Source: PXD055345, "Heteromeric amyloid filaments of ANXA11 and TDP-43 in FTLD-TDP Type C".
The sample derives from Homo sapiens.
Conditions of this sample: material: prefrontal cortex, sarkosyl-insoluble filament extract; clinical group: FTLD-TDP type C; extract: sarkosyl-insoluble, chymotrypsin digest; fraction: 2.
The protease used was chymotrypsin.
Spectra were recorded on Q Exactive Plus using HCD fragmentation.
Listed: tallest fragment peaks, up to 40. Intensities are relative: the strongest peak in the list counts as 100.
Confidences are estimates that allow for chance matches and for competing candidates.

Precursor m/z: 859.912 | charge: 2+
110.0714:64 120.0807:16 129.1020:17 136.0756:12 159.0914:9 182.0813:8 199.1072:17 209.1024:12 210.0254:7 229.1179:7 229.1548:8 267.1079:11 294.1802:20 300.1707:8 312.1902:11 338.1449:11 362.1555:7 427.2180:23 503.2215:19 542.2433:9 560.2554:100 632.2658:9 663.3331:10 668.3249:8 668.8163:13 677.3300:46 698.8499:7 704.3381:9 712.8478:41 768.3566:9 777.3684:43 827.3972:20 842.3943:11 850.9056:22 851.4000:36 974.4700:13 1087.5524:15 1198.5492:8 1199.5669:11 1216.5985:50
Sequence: QRDIAAGDFIEHAEF
Reliability: 0.99
Mods: none
Formula: C76H111N21O25
Monoisotopic mass: 1717.8060 Da
Share of listed intensity explained: 62%
Bond coverage: 7 of 14
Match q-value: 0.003
Protein match: Guanylate kinase (GUK1, Q16774)
Precursor neutral mass: 1717.809 Da
Termini: one end was not made by the enzyme
Stretches of unproven order: Q1-D8
Ions assigned: [(503.2215, "y4"), (632.2658, "y5"), (827.3972, "b8"), (974.4700, "b9"), (1087.5524, "b10"), (1216.5985, "b11"), (677.3300, "b12^2"), (712.8478, "b13^2"), (777.3684, "b14^2"), (1199.5669, "b11-NH3"), (668.3249, "b12-H2O^2"), (668.8163, "b12-NH3^2"), (704.3381, "b13-NH3^2"), (768.3566, "b14-H2O^2"), (850.9056, "p-H2O^2"), (851.4000, "p-NH3^2"), (209.1024, "internal-HA"), (229.1179, "internal-DI"), (267.1079, "internal-EH"), (338.1449, "internal-EHA"), (110.0714, "imm(H)"), (120.0807, "imm(F)")]